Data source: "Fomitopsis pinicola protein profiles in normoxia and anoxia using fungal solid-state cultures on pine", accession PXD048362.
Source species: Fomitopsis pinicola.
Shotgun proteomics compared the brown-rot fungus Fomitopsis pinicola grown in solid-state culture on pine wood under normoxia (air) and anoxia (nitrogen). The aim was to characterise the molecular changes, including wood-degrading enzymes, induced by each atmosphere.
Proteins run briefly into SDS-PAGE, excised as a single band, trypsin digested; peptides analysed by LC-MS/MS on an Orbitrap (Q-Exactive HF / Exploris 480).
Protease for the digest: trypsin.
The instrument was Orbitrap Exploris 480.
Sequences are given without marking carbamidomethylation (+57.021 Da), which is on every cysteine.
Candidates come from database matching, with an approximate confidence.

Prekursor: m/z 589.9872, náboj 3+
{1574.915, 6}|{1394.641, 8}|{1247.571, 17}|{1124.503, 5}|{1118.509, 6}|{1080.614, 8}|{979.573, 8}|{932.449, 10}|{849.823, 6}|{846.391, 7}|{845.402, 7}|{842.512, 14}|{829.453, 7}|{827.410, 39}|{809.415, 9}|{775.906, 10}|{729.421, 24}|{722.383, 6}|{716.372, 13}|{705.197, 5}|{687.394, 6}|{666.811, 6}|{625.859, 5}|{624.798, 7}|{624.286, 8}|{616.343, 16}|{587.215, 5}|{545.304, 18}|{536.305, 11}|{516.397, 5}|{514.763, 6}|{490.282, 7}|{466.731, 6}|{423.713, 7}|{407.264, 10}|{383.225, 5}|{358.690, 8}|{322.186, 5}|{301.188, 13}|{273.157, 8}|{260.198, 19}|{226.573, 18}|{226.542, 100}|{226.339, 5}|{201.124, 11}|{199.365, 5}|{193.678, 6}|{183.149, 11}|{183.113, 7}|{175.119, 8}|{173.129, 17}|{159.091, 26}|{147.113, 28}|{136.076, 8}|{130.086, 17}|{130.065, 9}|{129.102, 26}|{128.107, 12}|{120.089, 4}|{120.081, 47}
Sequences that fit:
#1 VTQDMLTHLLAPSVSR (99%)
Modified residues: none; Mass error: +2.7 ppm; Bonds covered: 8 of 15; Protein match: Uncharacterized protein (FOMPIDRAFT_42267, S8F9T3); Position in protein: 173-188
Fragment ions: 729.421 -> y7 | 545.304 -> y5 | 173.129 -> a2 | 616.343 -> y6 | 842.512 -> y8 | 301.188 -> a3 | 201.124 -> b2 | 775.906 -> y14-NH3²⁺ | 175.119 -> y1 | 273.157 -> y5²⁺ | 1080.614 -> y10 | 979.573 -> y9 | 183.113 -> b2-H2O | 490.282 -> y9²⁺
Probable co-eluting peptide: LPLRGYEESWEFIK (3+), giving 147.113 -> y1 | 260.198 -> y2 | 407.264 -> y3 | 536.305 -> y4 | 722.383 -> y5 | 809.415 -> y6 | 829.453 -> b7